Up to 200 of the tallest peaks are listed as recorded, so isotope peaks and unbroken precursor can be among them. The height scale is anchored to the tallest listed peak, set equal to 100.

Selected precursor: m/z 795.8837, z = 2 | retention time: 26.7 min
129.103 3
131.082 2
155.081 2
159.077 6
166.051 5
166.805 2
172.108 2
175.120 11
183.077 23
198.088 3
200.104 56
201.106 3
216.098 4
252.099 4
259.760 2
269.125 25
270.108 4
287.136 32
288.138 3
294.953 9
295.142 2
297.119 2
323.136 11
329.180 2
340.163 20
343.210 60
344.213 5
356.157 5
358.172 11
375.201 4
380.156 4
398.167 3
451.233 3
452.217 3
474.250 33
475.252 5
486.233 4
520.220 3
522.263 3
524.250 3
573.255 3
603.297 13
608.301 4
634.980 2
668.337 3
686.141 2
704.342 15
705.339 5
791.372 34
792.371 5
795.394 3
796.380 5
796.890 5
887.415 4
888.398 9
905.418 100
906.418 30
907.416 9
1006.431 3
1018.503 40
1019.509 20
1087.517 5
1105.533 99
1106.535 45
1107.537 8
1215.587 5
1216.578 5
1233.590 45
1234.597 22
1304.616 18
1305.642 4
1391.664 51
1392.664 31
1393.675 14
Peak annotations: internal SA-CO 131.082, internal SA 159.077, a2 172.108, y1 175.120, b2-NH3 183.077, internal QS-H2O 198.088, b2 200.104, b2 13C 201.106, internal QS 216.098, b3-H2O 269.125, b3-NH3 270.108, b3 287.136, b3 13C 288.138, internal QSI 329.180, b4-H2O 340.163, y3 343.210, y3 13C 344.213, b4 358.172, y4 474.250, y4 13C 475.252, b5 486.233, y5 603.297, y11-H2O(2+) 608.301, b7-H2O 668.337, y6 704.342, y7 791.372, y7 13C 792.371, y8-NH3 888.398, y8 905.418, y8 13C 906.418, y8 13C2 907.416, y9 1018.503, y9 13C 1019.509, y10-H2O 1087.517, y10 1105.533, y10 13C 1106.535, y10 13C2 1107.537, y11-H2O 1215.587, y11 1233.590, y11 13C 1234.597, y13 1391.664, y13 13C 1392.664, y13 13C2 1393.675
ID: AQSAQSINSTEMPAR, 99%
Mass error: +3.8 ppm; Bonds covered: 12 of 14; Precursor neutral mass: 1589.753 Da

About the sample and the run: In terms of species, the sample is from Homo sapiens. The sample was digested using trypsin. Fragmentation | HCD.